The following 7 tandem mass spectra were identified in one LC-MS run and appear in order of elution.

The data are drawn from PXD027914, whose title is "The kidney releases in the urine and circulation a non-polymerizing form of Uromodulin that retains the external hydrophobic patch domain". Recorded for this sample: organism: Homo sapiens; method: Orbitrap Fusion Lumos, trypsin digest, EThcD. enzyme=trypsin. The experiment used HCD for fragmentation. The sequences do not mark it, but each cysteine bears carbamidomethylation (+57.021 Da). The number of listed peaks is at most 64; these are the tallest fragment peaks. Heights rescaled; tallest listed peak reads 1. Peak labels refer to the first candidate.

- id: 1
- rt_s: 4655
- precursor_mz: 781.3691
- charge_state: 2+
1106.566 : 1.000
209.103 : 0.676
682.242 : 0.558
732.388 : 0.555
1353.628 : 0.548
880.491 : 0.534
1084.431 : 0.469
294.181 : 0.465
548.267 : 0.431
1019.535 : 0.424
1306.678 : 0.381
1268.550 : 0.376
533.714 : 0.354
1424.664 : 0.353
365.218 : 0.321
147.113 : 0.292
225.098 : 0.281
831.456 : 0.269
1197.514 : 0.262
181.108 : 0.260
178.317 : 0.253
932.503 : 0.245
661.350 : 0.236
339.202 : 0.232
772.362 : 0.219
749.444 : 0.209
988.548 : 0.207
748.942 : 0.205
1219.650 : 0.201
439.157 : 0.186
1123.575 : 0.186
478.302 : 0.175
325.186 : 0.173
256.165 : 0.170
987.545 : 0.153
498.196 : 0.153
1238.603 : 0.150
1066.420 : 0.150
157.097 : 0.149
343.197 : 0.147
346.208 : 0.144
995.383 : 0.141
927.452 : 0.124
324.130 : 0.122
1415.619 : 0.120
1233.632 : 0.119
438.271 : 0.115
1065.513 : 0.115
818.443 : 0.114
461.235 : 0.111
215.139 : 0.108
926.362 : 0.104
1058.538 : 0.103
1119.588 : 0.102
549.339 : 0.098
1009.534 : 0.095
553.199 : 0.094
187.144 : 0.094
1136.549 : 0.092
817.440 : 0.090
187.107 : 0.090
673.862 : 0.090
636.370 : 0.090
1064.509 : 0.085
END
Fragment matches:
mz,ion
209.103,b2
682.242,b6
1353.628,y12
880.491,y8
1084.431,b10
294.181,y2
1268.550,b12
533.714,b10-H2O^2
1424.664,y13
365.218,y3
147.113,y1
1197.514,b11
181.108,a2
772.362,prec-H2O^2
439.157,b4
1123.575,y10
478.302,y4
256.165,internal ALA
498.196,b9-H2O^2
1238.603,y11
1066.420,b10-H2O
343.197,internal SALA
995.383,b9-H2O
324.130,b3
1415.619,b13
926.362,b8
549.339,y5
1009.534,y9
553.199,b5
636.370,y6
Top candidate: HADDNEPFSALAFK
Estimated probability: 0.99
Close rivals: nothing close
Mods: none
Theoretical neutral mass: 1560.7209 Da
Bond coverage: 12 of 13

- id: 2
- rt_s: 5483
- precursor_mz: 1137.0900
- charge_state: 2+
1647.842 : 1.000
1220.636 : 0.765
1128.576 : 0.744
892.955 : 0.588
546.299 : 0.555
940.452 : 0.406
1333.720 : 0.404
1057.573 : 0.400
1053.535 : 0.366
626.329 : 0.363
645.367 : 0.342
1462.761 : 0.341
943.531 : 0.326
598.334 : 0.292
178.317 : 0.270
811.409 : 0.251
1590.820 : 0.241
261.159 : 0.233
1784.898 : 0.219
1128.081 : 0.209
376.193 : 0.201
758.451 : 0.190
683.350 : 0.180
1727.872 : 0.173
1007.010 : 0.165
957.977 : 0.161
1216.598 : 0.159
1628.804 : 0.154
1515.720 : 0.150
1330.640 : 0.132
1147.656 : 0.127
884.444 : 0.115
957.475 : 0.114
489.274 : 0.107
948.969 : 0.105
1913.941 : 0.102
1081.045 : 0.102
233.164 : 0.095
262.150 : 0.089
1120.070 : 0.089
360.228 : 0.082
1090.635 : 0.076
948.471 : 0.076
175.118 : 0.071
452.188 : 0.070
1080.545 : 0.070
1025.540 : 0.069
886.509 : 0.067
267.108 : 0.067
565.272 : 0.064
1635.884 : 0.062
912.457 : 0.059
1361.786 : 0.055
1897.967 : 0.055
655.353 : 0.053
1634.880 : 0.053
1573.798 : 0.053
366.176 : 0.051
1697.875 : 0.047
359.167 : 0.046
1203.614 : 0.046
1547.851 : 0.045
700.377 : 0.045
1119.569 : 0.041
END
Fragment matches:
mz,ion
1647.842,y15
1220.636,y11
1128.576,prec-NH3^2
892.955,b16^2
546.299,y5
940.452,b8
1333.720,y12
1057.573,y10
1053.535,b9
626.329,b5
645.367,y6
1462.761,y13
943.531,y9
598.334,a5
811.409,b7
1590.820,y14
261.159,b2
1784.898,b16
1128.081,prec-H2O^2
376.193,y3
758.451,y7
683.350,b6
1727.872,b15
1007.010,y18^2
957.977,y17^2 M+1
1216.598,b10
1628.804,b14
1515.720,b13
1330.640,b11
884.444,b16-NH3^2
957.475,y17^2
489.274,b4
948.969,y17-NH3^2
1913.941,y17
1081.045,y19^2 M+1
233.164,a2
262.150,y2
360.228,b3
948.471,y17-H2O^2
175.118,y1
452.188,internal EHGQ
1080.545,y19^2
1025.540,a9
886.509,y8
267.108,internal EH
912.457,a8
1897.967,b17
655.353,a6
1573.798,y14-NH3
366.176,internal VEH
359.167,y3-NH3
1203.614,y11-NH3
Top candidate: LFVEHGQEIYNGQIVGLNSR
Estimated probability: 0.99
Close rivals: nothing close
Mods: none
Theoretical neutral mass: 2272.1600 Da
Bond coverage: 19 of 19

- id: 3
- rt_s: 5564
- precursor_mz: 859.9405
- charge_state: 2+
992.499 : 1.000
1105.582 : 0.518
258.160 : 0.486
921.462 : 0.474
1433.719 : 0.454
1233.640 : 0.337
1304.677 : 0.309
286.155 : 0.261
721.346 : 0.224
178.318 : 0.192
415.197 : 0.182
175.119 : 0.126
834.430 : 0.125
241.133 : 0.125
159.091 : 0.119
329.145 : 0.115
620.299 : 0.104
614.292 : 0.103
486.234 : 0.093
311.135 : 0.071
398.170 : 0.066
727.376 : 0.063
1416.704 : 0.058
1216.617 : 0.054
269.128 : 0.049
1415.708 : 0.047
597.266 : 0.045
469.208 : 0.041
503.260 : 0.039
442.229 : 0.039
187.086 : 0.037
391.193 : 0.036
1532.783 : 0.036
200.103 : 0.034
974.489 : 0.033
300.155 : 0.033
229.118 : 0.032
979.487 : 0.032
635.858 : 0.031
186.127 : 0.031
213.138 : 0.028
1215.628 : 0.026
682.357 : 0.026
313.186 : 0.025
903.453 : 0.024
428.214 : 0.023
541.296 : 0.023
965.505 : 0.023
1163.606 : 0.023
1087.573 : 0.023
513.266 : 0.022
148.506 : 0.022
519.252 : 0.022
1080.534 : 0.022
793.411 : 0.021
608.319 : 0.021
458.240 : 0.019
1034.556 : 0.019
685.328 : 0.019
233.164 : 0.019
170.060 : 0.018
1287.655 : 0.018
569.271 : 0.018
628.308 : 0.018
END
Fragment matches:
mz,ion
992.499,y9
1105.582,y10
258.160,a2
921.462,y8
1433.719,y13
1233.640,y11
1304.677,y12
286.155,b2
721.346,y6
415.197,b3
175.119,y1
834.430,y7
159.091,Imm-W
329.145,internal EAQ
620.299,y5
614.292,b5
486.234,b4
311.135,internal EAQ-H2O
727.376,b6
1416.704,y13-NH3
1216.617,y11-NH3
1415.708,y13-H2O
597.266,b5-NH3
442.229,internal EAQI
391.193,y3
1532.783,y14
200.103,internal AQ
974.489,y9-H2O
300.155,internal VEA
229.118,internal VE
1215.628,y11-H2O
313.186,internal AQI
903.453,y8-H2O
428.214,internal VEAQ
1087.573,y10-H2O
519.252,y4
608.319,y11-H2O^2
458.240,a4
1287.655,y12-NH3
Top candidate: WVEAQIASLTTQTDR
Estimated probability: 0.99
Close rivals: nothing close
Mods: none
Theoretical neutral mass: 1717.8635 Da
Bond coverage: 13 of 14

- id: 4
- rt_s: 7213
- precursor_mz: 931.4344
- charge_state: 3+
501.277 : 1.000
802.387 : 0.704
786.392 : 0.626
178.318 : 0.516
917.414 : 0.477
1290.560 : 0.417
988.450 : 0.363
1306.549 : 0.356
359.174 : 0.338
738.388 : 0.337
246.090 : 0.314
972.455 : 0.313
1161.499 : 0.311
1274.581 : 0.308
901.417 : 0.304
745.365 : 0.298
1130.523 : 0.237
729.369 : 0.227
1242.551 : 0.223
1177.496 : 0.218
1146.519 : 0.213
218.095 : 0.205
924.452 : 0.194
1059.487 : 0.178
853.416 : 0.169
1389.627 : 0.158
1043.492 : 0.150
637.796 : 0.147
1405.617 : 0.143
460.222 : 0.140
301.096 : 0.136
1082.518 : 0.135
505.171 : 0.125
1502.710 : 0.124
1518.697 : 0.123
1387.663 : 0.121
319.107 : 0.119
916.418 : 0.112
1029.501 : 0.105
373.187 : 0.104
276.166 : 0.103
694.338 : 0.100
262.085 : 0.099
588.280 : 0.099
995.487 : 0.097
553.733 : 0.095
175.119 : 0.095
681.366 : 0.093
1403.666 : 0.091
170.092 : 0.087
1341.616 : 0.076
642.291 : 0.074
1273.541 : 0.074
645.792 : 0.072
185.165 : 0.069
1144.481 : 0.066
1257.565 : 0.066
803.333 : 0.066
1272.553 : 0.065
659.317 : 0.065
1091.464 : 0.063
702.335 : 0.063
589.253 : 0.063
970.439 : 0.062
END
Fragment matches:
mz,ion
501.277,y4
802.387,y7
917.414,y8
988.450,y9
1306.549,y12
359.174,b3
738.388,y7-CH4SO
246.090,b2
1161.499,b12
1274.581,b13
745.365,y6
1242.551,y12-CH4SO
1146.519,y11
218.095,a2
924.452,y9-CH4SO
1059.487,y10
853.416,y8-CH4SO
1405.617,y13
460.222,b4
301.096,internal CSA-H2O
1082.518,y11-CH4SO
1518.697,y14
1387.663,b14
319.107,internal CSA
373.187,y6^2
276.166,y2
588.280,b6
995.487,y10-CH4SO
175.119,y1
681.366,y6-CH4SO
1341.616,y13-CH4SO
642.291,b7-NH3
1144.481,b12-NH3
1257.565,b13-NH3
659.317,b7
970.439,y9-H2O
Top candidate: NMITGAAQMDGAILVCSAADGPM[+15.9949]PQTR
Estimated probability: 0.99
Close rivals: nothing close
Mods: oxidation on M23
Theoretical neutral mass: 2791.2761 Da
Bond coverage: 18 of 26

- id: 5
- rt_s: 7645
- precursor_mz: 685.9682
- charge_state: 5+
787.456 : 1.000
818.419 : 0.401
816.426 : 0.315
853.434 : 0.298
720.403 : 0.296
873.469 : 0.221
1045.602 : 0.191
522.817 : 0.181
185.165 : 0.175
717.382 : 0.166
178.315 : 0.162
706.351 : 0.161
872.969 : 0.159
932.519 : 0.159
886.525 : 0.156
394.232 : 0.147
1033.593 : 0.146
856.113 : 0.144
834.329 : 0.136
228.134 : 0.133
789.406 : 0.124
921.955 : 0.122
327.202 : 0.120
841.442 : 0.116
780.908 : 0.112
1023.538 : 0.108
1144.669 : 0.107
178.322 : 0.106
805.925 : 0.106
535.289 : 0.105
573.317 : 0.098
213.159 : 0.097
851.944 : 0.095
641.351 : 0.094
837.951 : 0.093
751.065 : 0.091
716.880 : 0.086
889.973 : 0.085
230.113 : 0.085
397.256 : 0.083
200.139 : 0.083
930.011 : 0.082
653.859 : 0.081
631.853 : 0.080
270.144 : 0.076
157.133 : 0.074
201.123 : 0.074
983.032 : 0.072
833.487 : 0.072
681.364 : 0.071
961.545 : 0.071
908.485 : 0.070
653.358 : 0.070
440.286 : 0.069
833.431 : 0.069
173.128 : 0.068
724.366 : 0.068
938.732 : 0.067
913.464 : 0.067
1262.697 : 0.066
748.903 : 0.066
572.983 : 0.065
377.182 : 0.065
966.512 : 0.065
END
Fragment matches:
mz,ion
787.456,y7
816.426,b15^2
873.469,b16^2 M+1
872.969,b16^2
886.525,y8
394.232,y7^2
1033.593,y9
834.329,b8
841.442,y15^2
780.908,b14^2
805.925,y14^2
641.351,internal PGHVHL
230.113,b3
397.256,y3
631.853,y11^2
908.485,b17^2
724.366,b13^2
1262.697,y11
748.903,y13^2
377.182,internal FTQ
Top candidate: ATGMKDDDFKKPIIAIANSFTQFVPGHVHLK
Estimated probability: 0.90
Close rivals: nothing close
Mods: none
Theoretical neutral mass: 3424.7966 Da
Bond coverage: 13 of 30

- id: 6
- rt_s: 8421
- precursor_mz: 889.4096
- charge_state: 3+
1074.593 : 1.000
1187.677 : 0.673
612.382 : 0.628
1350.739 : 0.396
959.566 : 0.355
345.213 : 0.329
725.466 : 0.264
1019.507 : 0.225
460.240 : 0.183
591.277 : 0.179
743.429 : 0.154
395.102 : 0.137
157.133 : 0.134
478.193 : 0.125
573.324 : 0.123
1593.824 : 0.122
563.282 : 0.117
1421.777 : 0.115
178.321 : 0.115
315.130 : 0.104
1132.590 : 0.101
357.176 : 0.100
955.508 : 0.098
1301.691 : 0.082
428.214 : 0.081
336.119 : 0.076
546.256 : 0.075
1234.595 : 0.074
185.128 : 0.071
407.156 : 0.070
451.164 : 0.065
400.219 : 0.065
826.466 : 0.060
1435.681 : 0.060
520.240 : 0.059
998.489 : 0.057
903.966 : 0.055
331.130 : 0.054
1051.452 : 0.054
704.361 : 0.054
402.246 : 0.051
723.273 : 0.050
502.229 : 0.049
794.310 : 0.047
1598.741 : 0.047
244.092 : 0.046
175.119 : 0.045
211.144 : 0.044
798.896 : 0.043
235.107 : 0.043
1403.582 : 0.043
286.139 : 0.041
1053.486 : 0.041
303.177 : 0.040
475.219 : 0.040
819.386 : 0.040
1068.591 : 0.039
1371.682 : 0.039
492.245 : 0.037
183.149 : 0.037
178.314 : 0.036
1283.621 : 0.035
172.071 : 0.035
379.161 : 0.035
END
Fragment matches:
mz,ion
345.213,y3
1019.507,y9
460.240,y4
743.429,y7
573.324,y5
1132.590,y10
955.508,y9-CH4SO
826.466,y8-CH4SO
1435.681,y13
1051.452,b11-NH3
723.273,b7-NH3
794.310,b8-NH3
1598.741,y14
1403.582,b14
1068.591,y10-CH4SO
1371.682,y13-CH4SO
172.071,b2
Top candidate: GNYGYNAATGVYGDMIEM[+15.9949]GILDPTK
Estimated probability: 0.90
Close rivals: nothing close
Mods: oxidation on M18
Theoretical neutral mass: 2665.2040 Da
Bond coverage: 10 of 24

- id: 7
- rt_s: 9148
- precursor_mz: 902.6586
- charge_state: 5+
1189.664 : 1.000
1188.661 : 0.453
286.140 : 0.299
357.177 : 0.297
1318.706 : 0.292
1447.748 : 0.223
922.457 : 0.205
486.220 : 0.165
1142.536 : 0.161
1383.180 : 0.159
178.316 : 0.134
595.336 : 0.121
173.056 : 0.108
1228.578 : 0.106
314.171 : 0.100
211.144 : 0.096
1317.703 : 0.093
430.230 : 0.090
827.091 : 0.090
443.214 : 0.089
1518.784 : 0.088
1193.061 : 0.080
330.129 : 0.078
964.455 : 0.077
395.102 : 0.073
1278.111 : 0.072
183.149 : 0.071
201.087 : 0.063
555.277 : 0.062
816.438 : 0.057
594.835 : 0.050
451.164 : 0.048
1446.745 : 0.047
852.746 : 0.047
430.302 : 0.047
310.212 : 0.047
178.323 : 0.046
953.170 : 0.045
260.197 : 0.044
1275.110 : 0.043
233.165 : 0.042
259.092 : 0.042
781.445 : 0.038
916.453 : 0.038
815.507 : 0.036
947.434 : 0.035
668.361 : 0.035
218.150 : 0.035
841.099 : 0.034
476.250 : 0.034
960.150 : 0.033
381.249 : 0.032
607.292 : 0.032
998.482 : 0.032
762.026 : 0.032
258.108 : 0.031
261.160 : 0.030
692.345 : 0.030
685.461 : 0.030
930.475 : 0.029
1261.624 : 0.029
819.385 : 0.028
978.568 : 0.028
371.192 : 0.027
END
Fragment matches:
mz,ion
357.177,internal VEQ
922.457,y23^3
486.220,internal DQEL
1142.536,y18^2
1383.180,y23^2
1228.578,y20^2
430.230,y4
1193.061,y19^2
964.455,b8
1278.111,y21^2
555.277,internal PTVEQ
310.212,internal PLV
233.165,a2
947.434,b8-NH3
668.361,internal PTVEQL
218.150,y2
476.250,b4
960.150,y24^3
381.249,internal PLVA
607.292,b5
998.482,y8
762.026,y18^3
261.160,b2
1261.624,b11
819.385,y20^3
371.192,internal EQL
Top candidate: FINTMTQQPTVEQLIPLVATPDQELKHHWDYLYEPDAK
Estimated probability: 0.90
Close rivals: nothing close
Mods: none
Theoretical neutral mass: 4508.2362 Da
Bond coverage: 14 of 37